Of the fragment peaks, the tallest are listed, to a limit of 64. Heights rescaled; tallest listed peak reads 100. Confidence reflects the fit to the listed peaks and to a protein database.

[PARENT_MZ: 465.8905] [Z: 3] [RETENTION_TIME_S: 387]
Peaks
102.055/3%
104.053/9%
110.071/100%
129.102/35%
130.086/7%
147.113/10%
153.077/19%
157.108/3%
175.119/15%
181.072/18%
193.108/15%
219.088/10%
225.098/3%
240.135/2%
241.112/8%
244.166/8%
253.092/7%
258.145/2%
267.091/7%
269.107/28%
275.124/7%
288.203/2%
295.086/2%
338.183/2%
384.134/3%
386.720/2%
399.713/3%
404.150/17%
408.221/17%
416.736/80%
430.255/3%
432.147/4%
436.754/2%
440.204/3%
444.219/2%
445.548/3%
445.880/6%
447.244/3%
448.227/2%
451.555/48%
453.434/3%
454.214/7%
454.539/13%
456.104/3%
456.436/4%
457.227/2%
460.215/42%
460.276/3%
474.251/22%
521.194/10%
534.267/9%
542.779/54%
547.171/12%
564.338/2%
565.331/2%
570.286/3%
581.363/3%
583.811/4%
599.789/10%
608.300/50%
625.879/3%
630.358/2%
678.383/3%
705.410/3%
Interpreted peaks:
104.053,M immonium
110.071,H immonium
153.077,a1
157.108,y1-H2O
175.119,y1
181.072,b1
225.098,int HD-CO
241.112,int MH-CO
253.092,int HD
269.107,int MH
288.203,y2
384.134,int MHD
408.221,y6-NH3++
416.736,y6++
460.215,precursor-NH3+++
474.251,y7++
521.194,int MHDH
534.267,y8-NH3++
542.779,y8++
564.338,y4-NH3
581.363,y4
599.789,y9-NH3++
608.300,y9++
678.383,y5-NH3
Best hit: [Carbamyl]-HMHDHNHRLR - secure
Modified residues: carbamylation on the N-terminus | Elemental formula: C56H86N26O15S | Theoretical neutral mass: 1394.6487 Da | Precursor error: +0.7 ppm | Source protein: Zinc transporter ZIP10 (SLC39A10, Q9ULF5) | Protein positions: 170-179 | Taxon: Homo sapiens | Stretches of unproven order: H5-N6, H7-R8

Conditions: Sample from Homo sapiens. Sample conditions: strain: U2OS; treatment: untreated; time: 0 h; extract: His10-SUMO-2 conjugate purification (denaturing). Enzymatic digestion was performed using trypsin. Spectra were acquired by HCD fragmentation.